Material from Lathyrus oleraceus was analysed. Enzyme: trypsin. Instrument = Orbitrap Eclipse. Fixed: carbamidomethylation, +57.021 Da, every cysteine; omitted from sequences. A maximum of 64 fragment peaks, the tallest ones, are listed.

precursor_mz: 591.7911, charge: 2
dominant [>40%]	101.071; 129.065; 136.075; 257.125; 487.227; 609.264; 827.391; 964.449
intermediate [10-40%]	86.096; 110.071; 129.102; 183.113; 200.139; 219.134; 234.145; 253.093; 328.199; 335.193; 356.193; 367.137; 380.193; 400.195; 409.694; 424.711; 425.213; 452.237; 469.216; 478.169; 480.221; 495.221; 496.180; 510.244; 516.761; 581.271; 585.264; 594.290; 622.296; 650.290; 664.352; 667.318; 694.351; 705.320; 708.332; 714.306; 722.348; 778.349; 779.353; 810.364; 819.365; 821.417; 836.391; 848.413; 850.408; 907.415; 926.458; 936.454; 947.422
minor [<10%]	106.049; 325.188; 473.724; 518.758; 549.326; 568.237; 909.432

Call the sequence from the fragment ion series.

A precursor at m/z 591.7911 with charge 2+ means a neutral mass of 1181.568 Da.

y series (read from the C-terminus; start 19.018, water plus a proton):
y1 106.049: +87.031 = S
y2 219.134: +113.085 = L/I
y? 585.264: +366.130 = an open gap
y? 714.306: +129.042 = E
y? 827.391: +113.085 = L/I
y? 926.458: +99.067 = V
MH+ exceeds the last y ion by 256.12, corresponding to perhaps Q + Q

b ions in order from the N-terminus, measured from a proton (1.007):
b? 129.065: +128.058 = possibly Q, or A + G (order not shown)
b? 257.125: +128.060 = Q
b? 356.193: +99.068 = V
b? 850.408: +494.215 = an open gap
b? 964.449: +114.041 = N
MH+ less water exceeds the last b ion by 200.12, corresponding to possibly L/I + S, or T + V (order not shown)

Joining the ladders at b 850.408 and y 585.264: 252.09 = possibly D + H (order not shown)

The steps fix <128.058>QVLE<252.09>NLS, where a mass stands for residues that they leave open. L is written for L/I.

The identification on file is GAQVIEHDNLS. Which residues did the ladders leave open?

128.058 Da is GA, whose residues add up to 128.059.
252.09 Da is HD, whose residues add up to 252.086.
Total: 1181.568 Da calculated, 1181.568 Da from the precursor.

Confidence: 0.99
Explained peaks:
imm(L/I): 86.096
a2+: 101.071
y1+: 106.049
imm(H): 110.071
b2+: 129.065
y2+: 219.134
internal-HD: 253.093
b3+: 257.125
a4+: 328.199
b4+: 356.193
internal-HDN: 367.137
internal-IEH: 380.193
b9-H2O++: 473.724
internal-HDNL: 480.221
internal-IEHD: 495.221
internal-EHDN: 496.180
y9-H2O++: 518.758
y5-NH3+: 568.237
y5+: 585.264
y6+: 714.306
y7-NH3+: 810.364
y7+: 827.391
b8+: 850.408
y8-NH3+: 909.432
y8+: 926.458
a9+: 936.454
b9-NH3+: 947.422
b9+: 964.449